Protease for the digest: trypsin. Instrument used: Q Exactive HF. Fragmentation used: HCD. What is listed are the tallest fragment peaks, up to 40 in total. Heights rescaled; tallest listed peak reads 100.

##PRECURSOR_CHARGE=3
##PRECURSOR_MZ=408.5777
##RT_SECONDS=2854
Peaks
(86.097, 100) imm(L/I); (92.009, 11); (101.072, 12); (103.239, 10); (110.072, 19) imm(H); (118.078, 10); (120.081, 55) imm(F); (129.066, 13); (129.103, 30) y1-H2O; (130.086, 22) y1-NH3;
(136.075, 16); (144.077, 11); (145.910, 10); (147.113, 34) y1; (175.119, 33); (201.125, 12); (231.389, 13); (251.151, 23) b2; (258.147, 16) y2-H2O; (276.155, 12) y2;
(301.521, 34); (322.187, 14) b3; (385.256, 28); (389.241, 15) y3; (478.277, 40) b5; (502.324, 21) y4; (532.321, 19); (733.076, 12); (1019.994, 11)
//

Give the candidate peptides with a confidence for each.
  IHAVGPFLLEK (0.99)